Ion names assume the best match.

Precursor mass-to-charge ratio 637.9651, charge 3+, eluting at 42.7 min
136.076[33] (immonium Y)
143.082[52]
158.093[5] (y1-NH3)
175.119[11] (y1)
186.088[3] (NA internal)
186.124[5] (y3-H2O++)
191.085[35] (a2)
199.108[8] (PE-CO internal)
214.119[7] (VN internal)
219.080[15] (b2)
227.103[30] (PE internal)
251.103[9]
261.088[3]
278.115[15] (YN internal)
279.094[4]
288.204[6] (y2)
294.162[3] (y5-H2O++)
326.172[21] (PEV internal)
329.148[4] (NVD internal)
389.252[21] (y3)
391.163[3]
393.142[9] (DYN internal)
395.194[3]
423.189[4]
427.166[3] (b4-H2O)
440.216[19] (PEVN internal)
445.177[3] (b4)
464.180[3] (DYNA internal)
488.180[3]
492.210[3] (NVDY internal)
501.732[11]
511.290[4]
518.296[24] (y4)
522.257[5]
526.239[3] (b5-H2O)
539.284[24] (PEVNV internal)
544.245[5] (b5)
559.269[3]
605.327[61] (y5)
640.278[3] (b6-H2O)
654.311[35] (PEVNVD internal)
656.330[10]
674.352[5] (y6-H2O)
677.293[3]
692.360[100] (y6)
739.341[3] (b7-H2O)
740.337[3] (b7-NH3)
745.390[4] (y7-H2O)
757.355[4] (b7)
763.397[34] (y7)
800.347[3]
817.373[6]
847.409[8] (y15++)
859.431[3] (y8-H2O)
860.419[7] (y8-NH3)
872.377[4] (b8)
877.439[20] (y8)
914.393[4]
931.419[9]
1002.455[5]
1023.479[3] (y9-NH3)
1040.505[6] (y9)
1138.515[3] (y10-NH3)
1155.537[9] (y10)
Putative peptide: SMPEVNVDYNASSETLR (99%)
Molecular formula: C79H126N22O31S | Theoretical neutral mass: 1910.8680 Da | Mass error: +2.9 ppm | Matched intensity: 82% | Cleavages seen: 13 of 16 | Protein match: V-set domain-containing T-cell activation inhibitor 1 (VTCN1, Q7Z7D3) | Residues: 151-167 | Protein's organism: Homo sapiens | Measured neutral mass: 1910.873 Da | Residues whose order the peaks leave open: S1-M2, P3-E4, N6-V7

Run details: Sample origin: Homo sapiens. Fragmented by HCD.